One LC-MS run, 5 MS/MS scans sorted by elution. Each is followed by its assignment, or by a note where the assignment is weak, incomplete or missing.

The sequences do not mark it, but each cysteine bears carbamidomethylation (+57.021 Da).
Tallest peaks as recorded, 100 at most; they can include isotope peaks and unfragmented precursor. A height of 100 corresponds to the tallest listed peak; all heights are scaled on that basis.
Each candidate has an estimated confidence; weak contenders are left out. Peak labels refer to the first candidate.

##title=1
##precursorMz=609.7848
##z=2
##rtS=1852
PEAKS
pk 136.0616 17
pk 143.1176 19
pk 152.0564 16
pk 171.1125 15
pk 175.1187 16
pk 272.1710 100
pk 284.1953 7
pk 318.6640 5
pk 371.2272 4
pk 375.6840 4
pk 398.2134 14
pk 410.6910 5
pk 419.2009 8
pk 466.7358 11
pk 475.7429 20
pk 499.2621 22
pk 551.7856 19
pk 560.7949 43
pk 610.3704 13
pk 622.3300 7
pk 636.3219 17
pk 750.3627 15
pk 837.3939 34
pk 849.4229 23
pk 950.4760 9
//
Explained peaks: 143.1176 is a2, 171.1125 is b2, 175.1187 is y1, 272.1710 is y2, 284.1953 is b3, 318.6640 is y6-H3PO4(2+), 371.2272 is b4, 375.6840 is y7-H3PO4(2+), 398.2134 is y4-H3PO4, 419.2009 is y8-H3PO4(2+), 475.7429 is y9-H3PO4(2+), 499.2621 is y5-H3PO4, 560.7949 is p-H3PO4(2+), 622.3300 is b6, 636.3219 is y6-H3PO4, 750.3627 is y7-H3PO4, 837.3939 is y8-H3PO4, 849.4229 is b9-H3PO4, 950.4760 is y9-H3PO4
Peptide candidates:
- GLLSNHTGS(ph)PR | very strong, 99%
Formula: C47H80N17O19P
Precursor mass error: -0.3 ppm
Cleavages seen: 6 of 10

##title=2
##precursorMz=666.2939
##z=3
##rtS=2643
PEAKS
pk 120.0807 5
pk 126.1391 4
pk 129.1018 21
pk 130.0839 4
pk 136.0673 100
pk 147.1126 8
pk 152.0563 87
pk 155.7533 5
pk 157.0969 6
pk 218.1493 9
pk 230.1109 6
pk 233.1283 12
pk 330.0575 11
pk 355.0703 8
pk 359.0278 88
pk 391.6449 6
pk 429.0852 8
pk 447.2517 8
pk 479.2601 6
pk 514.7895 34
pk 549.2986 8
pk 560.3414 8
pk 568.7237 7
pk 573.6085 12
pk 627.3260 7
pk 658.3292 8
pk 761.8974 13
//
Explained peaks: 129.1018 is y1-H2O, 130.0839 is y1-NH3, 147.1126 is y1, 218.1493 is y2, 233.1283 is a2, 447.2517 is y4, 514.7895 is y9(2+), 549.2986 is y10-H3PO4(2+), 560.3414 is y5
Peptide candidates:
- YPS(ph)SISSS(ph)PQKDLTQAK | very weak, 25%
- YPSS(ph)ISSS(ph)PQKDLTQAK | very weak, 20%
- Y(ph)PSSISSS(ph)PQKDLTQAK | very weak, 15%
- YPSSIS(ph)SS(ph)PQKDLTQAK | very weak, 10%
- none of these | very weak, 30%
These differ only in where the modification sits.

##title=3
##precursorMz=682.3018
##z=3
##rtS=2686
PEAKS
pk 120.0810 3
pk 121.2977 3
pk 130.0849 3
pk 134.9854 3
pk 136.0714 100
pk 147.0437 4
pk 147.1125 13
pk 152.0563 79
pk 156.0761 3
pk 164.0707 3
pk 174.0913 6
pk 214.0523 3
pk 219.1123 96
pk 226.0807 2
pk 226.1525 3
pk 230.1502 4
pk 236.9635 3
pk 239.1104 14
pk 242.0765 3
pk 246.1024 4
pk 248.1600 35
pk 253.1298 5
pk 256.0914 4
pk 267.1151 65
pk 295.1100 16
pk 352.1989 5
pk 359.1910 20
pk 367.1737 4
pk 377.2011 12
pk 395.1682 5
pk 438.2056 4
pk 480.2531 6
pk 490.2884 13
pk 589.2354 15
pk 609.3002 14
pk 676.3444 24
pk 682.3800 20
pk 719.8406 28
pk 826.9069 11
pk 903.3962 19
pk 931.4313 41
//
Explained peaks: 130.0849 is y1-NH3, 147.1125 is y1, 230.1502 is y2-H2O, 248.1600 is y2, 267.1151 is a2, 295.1100 is b2, 352.1989 is int(LTH), 359.1910 is y3-H2O, 367.1737 is int(THQ), 377.2011 is y3, 395.1682 is int(HQE), 480.2531 is int(LTHQ), 490.2884 is y4, 676.3444 is y6, 719.8406 is y13-H3PO4(2+), 826.9069 is y15-H3PO4(2+), 903.3962 is b7, 931.4313 is y9-H3PO4
Peptide candidates:
- YMLTHQELAS(ph)DGEIETK | very strong, 99%
Formula: C84H134N21O34PS
Precursor mass error: -1.2 ppm
Cleavages seen: 7 of 16

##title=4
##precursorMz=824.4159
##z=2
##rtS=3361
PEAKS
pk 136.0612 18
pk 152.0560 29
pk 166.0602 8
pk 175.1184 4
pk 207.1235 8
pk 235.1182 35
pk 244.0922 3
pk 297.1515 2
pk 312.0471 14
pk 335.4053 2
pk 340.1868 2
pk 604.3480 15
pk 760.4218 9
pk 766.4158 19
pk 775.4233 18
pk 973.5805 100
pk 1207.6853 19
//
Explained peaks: 175.1184 is y1, 207.1235 is int(PH-CO), 235.1182 is int(PH), 244.0922 is b3-H3PO4, 604.3480 is y10(2+), 775.4233 is p-H3PO4(2+), 973.5805 is y8, 1207.6853 is y10
Peptide candidates:
- S(ph)SSVPHPFQVTLLR | very weak, 35%
- SSS(ph)VPHPFQVTLLR | very weak, 30%
- SS(ph)SVPHPFQVTLLR | very weak, 25%
These differ only in where the modification sits.

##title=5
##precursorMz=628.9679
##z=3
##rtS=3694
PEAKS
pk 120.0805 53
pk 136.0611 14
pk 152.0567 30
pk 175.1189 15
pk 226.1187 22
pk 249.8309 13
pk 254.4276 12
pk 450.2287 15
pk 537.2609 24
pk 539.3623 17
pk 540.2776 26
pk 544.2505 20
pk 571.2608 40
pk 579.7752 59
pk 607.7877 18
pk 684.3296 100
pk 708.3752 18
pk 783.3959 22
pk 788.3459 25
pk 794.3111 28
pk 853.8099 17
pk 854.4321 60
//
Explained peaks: 120.0805 is immonium F, 175.1189 is y1, 226.1187 is int(PQ), 450.2287 is y4, 537.2609 is y5, 540.2776 is y10(2+), 684.3296 is y6, 708.3752 is b7-H3PO4, 783.3959 is y7, 854.4321 is y8
Peptide candidates:
- FSPPS(ph)PLPQAVFSTSSR | weak, 50%
- FS(ph)PPSPLPQAVFSTSSR | very weak, 35%
These differ only in where the modification sits.

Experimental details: The sample material stems from Homo sapiens. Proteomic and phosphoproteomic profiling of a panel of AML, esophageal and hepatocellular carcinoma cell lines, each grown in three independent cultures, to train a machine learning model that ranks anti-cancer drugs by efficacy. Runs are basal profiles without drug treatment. Conditions of this sample: material: cancer cell line. Enzyme used for proteolysis: trypsin. Analysis was carried out on Q Exactive Plus.